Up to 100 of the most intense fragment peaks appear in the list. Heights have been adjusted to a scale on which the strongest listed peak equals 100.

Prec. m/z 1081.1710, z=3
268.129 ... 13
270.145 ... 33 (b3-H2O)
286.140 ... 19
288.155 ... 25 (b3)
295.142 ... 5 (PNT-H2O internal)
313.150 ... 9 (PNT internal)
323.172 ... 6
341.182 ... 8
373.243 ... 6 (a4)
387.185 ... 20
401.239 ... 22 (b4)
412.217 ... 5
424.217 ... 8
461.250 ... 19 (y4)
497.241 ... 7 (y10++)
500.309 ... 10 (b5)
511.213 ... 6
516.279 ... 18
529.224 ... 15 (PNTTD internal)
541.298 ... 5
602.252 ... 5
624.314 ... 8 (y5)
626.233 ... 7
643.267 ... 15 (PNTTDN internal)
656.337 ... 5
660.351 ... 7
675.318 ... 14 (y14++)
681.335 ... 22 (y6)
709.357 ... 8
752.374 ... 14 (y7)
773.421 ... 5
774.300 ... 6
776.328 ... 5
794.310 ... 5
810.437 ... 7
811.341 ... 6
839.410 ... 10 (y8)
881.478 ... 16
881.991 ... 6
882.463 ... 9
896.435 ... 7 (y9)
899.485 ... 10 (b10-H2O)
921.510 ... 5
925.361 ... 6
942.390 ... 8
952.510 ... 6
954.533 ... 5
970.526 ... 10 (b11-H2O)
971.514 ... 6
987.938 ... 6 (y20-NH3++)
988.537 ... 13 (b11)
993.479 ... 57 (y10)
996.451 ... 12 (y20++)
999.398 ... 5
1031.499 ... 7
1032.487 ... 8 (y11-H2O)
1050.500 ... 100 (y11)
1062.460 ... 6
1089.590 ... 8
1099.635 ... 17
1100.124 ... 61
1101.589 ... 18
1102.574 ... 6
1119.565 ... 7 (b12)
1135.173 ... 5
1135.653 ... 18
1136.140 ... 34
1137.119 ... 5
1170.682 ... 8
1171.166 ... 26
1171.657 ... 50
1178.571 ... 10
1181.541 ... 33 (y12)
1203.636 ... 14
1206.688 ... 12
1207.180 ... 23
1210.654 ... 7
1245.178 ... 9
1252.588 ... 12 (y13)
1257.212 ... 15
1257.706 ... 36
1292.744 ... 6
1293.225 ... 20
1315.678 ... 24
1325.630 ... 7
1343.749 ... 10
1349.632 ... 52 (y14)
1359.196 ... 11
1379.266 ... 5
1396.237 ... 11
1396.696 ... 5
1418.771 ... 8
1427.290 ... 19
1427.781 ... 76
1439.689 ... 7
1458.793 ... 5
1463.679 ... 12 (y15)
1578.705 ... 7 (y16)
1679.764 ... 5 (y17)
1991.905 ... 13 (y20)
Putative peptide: SSIIVTGSTAAMMPNTTDNPAMGPGSAGYGWAK [99%]
Mods: none
Formula: C138H217N37O47S3
Error: +0.7 ppm
Backbone bonds with an ion: 20 of 32
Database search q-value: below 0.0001
Protein match: Carveol dehydrogenase (FRAAL0316, Q0RTV6)
Neutral mass: 3240.491 Da
Order not shown by the fragments: S1-I3, T6-A11, P14-T16, G30-K33
Another precursor seems to contribute: GYTDTNANFFEELGSPGGASK/2 at m/z 1081.49, with y6 516.28, y9 773.42, y11 1031.50, y12 1178.57, y13 1325.63, y14 1439.69

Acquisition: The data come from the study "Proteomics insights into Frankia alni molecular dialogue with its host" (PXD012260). Species sampled: Frankia alni ACN14a. Experimental condition: strain: ACN14a. The proteins had been digested by trypsin. Note that the instrument was Q Exactive.